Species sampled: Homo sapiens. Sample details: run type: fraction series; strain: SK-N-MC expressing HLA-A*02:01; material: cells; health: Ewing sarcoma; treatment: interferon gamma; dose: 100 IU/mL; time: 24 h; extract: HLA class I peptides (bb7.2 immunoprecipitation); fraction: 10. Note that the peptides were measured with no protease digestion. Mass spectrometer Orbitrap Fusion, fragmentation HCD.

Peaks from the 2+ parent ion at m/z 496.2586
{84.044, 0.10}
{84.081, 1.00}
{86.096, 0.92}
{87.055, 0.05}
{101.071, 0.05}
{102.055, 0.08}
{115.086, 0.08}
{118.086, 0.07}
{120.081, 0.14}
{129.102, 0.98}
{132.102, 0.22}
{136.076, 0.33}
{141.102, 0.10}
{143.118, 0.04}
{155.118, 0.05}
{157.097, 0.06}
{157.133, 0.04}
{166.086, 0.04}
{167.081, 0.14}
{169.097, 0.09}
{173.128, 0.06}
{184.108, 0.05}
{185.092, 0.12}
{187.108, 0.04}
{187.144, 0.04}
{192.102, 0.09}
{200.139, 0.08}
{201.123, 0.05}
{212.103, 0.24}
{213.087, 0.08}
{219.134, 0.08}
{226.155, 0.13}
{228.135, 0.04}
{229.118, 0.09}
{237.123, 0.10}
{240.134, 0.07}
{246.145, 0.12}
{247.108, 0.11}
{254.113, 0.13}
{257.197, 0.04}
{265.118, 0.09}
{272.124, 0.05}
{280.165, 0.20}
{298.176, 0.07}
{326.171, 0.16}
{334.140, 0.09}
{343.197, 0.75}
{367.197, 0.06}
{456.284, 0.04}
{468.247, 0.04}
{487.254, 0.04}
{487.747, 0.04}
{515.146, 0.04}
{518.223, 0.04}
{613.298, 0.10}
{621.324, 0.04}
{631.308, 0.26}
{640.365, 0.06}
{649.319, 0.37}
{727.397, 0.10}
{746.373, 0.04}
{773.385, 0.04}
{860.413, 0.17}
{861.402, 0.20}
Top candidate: YTSPSLPNI
Confidence: confident, 99%
Modifications: none; Error: +0.4 ppm; Share of listed intensity explained: 58%; Backbone bonds with an ion: 6 of 8; Precursor neutral mass: 990.503 Da; Residues whose order the peaks leave open: Y1-T2, P4-S5
Peak identities:
y(1): 132.102
y(2): 246.145
y(3): 343.197
y(4): 456.284
y(6): 640.365
y(7): 727.397
b(2): 265.118
b(6): 649.319
b(7): 746.373
b(8): 860.413
y(2)-18: 228.135
y(2)-17: 229.118
y(3)-17: 326.171
b(2)-18: 247.108
b(3)-18: 334.140
b(5)-18: 518.223
b(6)-18: 631.308
a(2): 237.123
a(6): 621.324
precursor-18(2+): 487.254
precursor-17(2+): 487.747
SP-28 internal: 157.097
SP-18 internal: 167.081
SL-28 internal: 173.128
PN-28 internal: 184.108
SP internal: 185.092
SL internal: 201.123
PN internal: 212.103
SPS-18 internal: 254.113
SPS internal: 272.124
PSL-18 internal: 280.165
PSL internal: 298.176
imm. L/I: 86.096
imm. N: 87.055
imm. Y: 136.076